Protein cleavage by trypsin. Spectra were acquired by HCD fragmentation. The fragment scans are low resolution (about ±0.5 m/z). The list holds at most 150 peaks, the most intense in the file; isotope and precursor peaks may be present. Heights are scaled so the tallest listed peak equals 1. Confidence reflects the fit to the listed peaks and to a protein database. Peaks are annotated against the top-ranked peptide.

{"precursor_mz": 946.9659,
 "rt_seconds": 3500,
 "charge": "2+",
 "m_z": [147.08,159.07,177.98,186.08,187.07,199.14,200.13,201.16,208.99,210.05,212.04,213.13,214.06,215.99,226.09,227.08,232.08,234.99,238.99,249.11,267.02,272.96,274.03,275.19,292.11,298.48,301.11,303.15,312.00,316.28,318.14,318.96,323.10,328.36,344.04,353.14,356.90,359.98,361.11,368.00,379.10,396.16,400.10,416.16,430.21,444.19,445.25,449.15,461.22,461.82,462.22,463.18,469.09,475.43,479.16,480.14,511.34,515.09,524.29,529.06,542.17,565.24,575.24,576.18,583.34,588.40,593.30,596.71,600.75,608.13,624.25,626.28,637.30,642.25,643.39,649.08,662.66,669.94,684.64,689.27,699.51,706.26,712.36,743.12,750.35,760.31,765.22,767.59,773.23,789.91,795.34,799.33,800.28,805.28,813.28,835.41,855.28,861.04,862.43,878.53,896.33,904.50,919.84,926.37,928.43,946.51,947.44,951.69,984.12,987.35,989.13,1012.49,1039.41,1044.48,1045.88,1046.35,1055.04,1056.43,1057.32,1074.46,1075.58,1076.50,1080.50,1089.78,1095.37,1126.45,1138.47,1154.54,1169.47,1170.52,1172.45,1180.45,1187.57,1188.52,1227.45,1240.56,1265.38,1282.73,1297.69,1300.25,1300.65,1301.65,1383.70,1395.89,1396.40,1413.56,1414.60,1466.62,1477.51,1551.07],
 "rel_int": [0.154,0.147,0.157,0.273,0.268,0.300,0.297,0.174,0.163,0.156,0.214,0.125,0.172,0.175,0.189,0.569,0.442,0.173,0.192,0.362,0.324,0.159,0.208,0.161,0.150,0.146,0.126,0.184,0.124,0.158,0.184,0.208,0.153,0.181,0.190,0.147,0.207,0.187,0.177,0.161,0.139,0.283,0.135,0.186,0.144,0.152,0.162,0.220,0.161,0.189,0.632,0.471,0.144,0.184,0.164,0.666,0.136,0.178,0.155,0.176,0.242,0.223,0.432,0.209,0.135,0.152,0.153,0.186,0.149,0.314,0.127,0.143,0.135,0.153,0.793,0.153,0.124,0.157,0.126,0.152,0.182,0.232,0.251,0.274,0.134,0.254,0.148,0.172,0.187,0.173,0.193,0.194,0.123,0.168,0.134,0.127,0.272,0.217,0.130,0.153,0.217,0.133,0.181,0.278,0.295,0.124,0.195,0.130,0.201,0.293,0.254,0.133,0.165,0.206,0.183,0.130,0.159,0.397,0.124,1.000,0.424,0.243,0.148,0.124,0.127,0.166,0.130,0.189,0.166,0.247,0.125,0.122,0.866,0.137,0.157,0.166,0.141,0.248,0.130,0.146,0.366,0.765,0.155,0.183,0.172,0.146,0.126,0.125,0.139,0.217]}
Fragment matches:
y1+	147.08
b2-H2O+	214.06
b2+	232.08
b3+	379.10
b4-H2O+	462.22
b4+	480.14
y4+	542.17
a5+	565.24
b5-H2O+	575.24
b5-H2O+ iso1	576.18
b5+	593.30
y5-NH3+	626.28
y5+	643.39
y8+	987.35
y9+	1074.46
y9+ iso1	1075.58
y10-NH3+	1170.52
y10+	1187.57
y10+ iso1	1188.52
y11+	1300.65
Top candidate: (+57.02)-SSFTILLSNTETHEEK - moderate, 75%
Precursor neutral mass: 1891.917 Da